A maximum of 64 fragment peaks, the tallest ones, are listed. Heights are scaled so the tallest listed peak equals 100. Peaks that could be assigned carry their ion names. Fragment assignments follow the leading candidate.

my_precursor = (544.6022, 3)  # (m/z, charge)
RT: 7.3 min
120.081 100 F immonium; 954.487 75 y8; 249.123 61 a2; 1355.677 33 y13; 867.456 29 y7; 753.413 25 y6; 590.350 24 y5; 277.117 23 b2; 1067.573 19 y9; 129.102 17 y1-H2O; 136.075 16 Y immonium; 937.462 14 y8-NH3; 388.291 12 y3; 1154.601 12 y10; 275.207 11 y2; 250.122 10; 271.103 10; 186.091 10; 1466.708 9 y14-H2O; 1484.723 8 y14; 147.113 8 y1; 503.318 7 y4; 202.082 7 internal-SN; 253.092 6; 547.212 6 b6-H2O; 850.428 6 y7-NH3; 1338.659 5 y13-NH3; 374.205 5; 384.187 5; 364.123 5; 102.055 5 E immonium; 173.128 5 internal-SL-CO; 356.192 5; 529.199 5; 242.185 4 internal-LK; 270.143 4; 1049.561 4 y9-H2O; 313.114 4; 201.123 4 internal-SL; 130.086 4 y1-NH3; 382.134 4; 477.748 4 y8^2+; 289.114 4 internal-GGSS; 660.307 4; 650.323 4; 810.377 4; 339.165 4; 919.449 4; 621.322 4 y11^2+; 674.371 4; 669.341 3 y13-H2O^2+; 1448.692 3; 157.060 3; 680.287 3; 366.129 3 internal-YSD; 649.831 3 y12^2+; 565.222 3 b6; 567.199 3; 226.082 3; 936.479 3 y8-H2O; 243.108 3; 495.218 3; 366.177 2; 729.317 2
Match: FEGGSSLSNYSDLKK (confidence 0.99)
Elemental formula: C71H110N18O26
Calculated monoisotopic mass: 1630.7839 Da
Matched intensity: 83%
Backbone bonds with an ion: 14 of 14
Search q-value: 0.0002
Stretches of unproven order: none

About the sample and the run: Digest: trypsin. Acquired on Orbitrap Fusion Lumos.